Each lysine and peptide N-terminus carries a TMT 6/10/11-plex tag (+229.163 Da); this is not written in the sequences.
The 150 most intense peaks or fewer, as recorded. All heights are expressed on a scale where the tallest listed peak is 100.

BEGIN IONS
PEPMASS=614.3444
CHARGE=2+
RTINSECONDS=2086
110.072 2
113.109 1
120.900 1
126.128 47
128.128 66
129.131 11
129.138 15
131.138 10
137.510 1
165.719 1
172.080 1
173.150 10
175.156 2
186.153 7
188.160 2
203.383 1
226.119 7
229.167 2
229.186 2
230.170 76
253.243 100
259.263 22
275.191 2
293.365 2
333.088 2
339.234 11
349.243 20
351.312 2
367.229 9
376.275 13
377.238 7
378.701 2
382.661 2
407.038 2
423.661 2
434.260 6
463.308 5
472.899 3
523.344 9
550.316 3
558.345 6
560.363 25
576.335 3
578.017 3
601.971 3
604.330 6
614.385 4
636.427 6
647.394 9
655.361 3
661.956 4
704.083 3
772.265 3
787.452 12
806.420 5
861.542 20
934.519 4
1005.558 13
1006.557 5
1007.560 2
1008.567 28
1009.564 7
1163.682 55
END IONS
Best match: FGM(ox)SPSK
Certainty: near certain
Close rivals: n/a
PTMs: oxidation on M3
Chemical formula: C49[13C]8H92N10[15N]2O15S
Precursor mass error: +0.6 ppm
Bond coverage: 6 of 6
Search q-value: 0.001
Annotated peaks:
| m/z | ion |
|---|---|
| 126.128 | reporter |
| 128.128 | reporter |
| 129.131 | reporter |
| 129.138 | reporter |
| 131.138 | reporter |
| 230.170 | cleaved tag |
| 349.243 | a1 |
| 376.275 | y1 |
| 377.238 | b1 |
| 434.260 | b2 |
| 463.308 | y2 |
| 560.363 | y3 |
| 604.330 | b4-64 |
| 647.394 | y4 |
| 787.452 | y6-64 |

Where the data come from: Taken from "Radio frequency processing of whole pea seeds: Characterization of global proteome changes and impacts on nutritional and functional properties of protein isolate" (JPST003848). Species sampled: Lathyrus oleraceus subsp. oleraceus. Recorded for this sample: material: seed protein isolate. Proteins were digested with trypsin. Recorded on Q Exactive.